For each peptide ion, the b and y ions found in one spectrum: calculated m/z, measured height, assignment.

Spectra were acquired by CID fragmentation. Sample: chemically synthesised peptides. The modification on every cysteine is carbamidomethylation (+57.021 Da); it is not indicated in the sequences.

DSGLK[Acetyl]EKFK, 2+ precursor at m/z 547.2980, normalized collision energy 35
- 260.088 ... 6 <b3>
- 276.163 ... 4 <y4^2+>
- 294.181 ... 11 <y2>
- 373.172 ... 4 <b4>
- 400.711 ... 1 <b7^2+>
- 417.758 ... 5 <y6^2+>
- 422.276 ... 13 <y3>
- 446.269 ... 38 <y7^2+>
- 489.785 ... 100 <y8^2+>
- 551.319 ... 2 <y4>
- 672.320 ... 8 <b6>
- 721.424 ... 33 <y5>
- 800.415 ... 3 <b7>
- 834.508 ... 5 <y6>
- 891.530 ... 10 <y7>
- 947.483 ... 14 <b8>

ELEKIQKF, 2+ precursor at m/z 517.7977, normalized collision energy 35
- 166.086 ... 10 <y1>
- 243.134 ... 5 <b2>
- 294.181 ... 16 <y2>
- 332.213 ... 5 <y5^2+>
- 371.211 ... 12 <b6^2+>
- 372.177 ... 4 <b3>
- 396.734 ... 9 <y6^2+>
- 422.240 ... 11 <y3>
- 435.258 ... 37 <b7^2+>
- 453.276 ... 21 <y7^2+>
- 500.271 ... 100 <b4>
- 535.324 ... 15 <y4>
- 613.356 ... 7 <b5>
- 663.419 ... 14 <y5>
- 741.414 ... 7 <b6>
- 792.461 ... 17 <y6>
- 869.509 ... 9 <b7>

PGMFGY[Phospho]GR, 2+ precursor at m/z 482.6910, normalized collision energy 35
- 155.081 ... 21 <b2>
- 175.119 ... 2 <y1>
- 232.140 ... 3 <y2>
- 286.122 ... 27 <b3>
- 340.134 ... 2 <y5^2+>
- 405.654 ... 28 <y6^2+>
- 433.190 ... 19 <b4>
- 434.165 ... 12 <y7^2+>
- 475.170 ... 8 <y3>
- 490.212 ... 1 <b5>
- 532.192 ... 79 <y4>
- 679.260 ... 100 <y5>
- 733.242 ... 3 <b6>
- 790.263 ... 1 <b7>
- 810.300 ... 30 <y6>
- 867.322 ... 39 <y7>

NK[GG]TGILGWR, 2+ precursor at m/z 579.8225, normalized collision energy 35
- 175.119 ... 4 <y1>
- 322.698 ... 2 <y5^2+>
- 357.188 ... 48 <b2>
- 361.198 ... 6 <y2>
- 418.220 ... 38 <y3>
- 458.236 ... 19 <b3>
- 515.257 ... 4 <b4>
- 522.801 ... 56 <y8^2+>
- 531.304 ... 34 <y4>
- 628.341 ... 13 <b5>
- 644.388 ... 6 <y5>
- 701.409 ... 42 <y6>
- 741.425 ... 18 <b6>
- 798.447 ... 4 <b7>
- 802.457 ... 100 <y7>
- 984.526 ... 6 <b8>

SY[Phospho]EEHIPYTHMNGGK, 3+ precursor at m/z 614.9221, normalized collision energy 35
- 261.156 ... 3 <y3>
- 322.153 ... 8 <y6^2+>
- 331.069 ... 11 <b2>
- 363.610 ... 11 <b5^2+>
- 372.677 ... 9 <y7^2+>
- 375.199 ... 4 <y4>
- 420.152 ... 4 <b6^2+>
- 454.208 ... 10 <y8^2+>
- 460.112 ... 7 <b3>
- 468.679 ... 6 <b7^2+>
- 502.735 ... 100 <y9^2+>
- 506.239 ... 18 <y5>
- 550.210 ... 6 <b8^2+>
- 559.277 ... 17 <y10^2+>
- 589.154 ... 9 <b4>
- 600.734 ... 7 <b9^2+>
- 627.806 ... 2 <y11^2+>
- 643.298 ... 19 <y6>
- 669.264 ... 4 <b10^2+>
- 692.327 ... 4 <y12^2+>
- 726.213 ... 38 <b5>
- 734.784 ... 3 <b11^2+>
- 744.346 ... 18 <y7>
- 756.849 ... 14 <y13^2+>
- 791.805 ... 6 <b12^2+>
- 820.316 ... 2 <b13^2+>
- 839.297 ... 43 <b6>
- 848.827 ... 10 <b14^2+>
- 878.363 ... 3 <y14^2+>
- 907.409 ... 6 <y8>
- 1004.462 ... 28 <y9>
- 1099.413 ... 3 <b8>

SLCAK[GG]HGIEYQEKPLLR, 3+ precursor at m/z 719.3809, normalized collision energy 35
- 249.674 ... 2 <y4^2+>
- 288.203 ... 3 <y2>
- 313.721 ... 7 <y5^2+>
- 361.154 ... 9 <b3>
- 378.242 ... 1 <y6^2+>
- 401.287 ... 2 <y3>
- 406.198 ... 1 <b6^2+>
- 432.191 ... 9 <b4>
- 434.708 ... 3 <b7^2+>
- 442.272 ... 6 <y7^2+>
- 491.250 ... 4 <b8^2+>
- 498.340 ... 72 <y4>
- 523.803 ... 57 <y8^2+>
- 555.772 ... 8 <b9^2+>
- 588.325 ... 20 <y9^2+>
- 626.435 ... 58 <y5>
- 637.303 ... 15 <b10^2+>
- 644.867 ... 26 <y10^2+>
- 673.377 ... 66 <y11^2+>
- 674.329 ... 25 <b5>
- 701.333 ... 100 <b11^2+>
- 741.907 ... 78 <y12^2+>
- 755.477 ... 39 <y6>
- 765.854 ... 16 <b12^2+>
- 811.388 ... 19 <b6>
- 829.901 ... 7 <b13^2+>
- 862.976 ... 20 <y13^2+>
- 868.409 ... 17 <b7>
- 878.428 ... 4 <b14^2+>
- 883.536 ... 20 <y7>
- 898.494 ... 56 <y14^2+>
- 934.970 ... 4 <b15^2+>
- 978.510 ... 46 <y15^2+>
- 981.493 ... 18 <b8>
- 991.512 ... 13 <b16^2+>
- 1035.052 ... 4 <y16^2+>
- 1046.599 ... 13 <y8>
- 1110.536 ... 21 <b9>
- 1175.642 ... 7 <y9>
- 1273.599 ... 4 <b10>
- 1345.747 ... 2 <y11>
- 1401.658 ... 3 <b11>
- 1530.701 ... 2 <b12>

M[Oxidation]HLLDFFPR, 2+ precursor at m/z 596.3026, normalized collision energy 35
- 175.119 ... 1 <y1>
- 272.172 ... 16 <y2>
- 285.102 ... 43 <b2>
- 398.186 ... 52 <b3>
- 419.240 ... 17 <y3>
- 460.720 ... 3 <b7^2+>
- 511.270 ... 22 <b4>
- 522.785 ... 13 <y8^2+>
- 566.309 ... 72 <y4>
- 626.297 ... 47 <b5>
- 681.336 ... 47 <y5>
- 773.365 ... 11 <b6>
- 794.420 ... 100 <y6>
- 907.504 ... 91 <y7>
- 920.433 ... 20 <b7>
- 1017.486 ... 1 <b8>
- 1044.562 ... 4 <y8>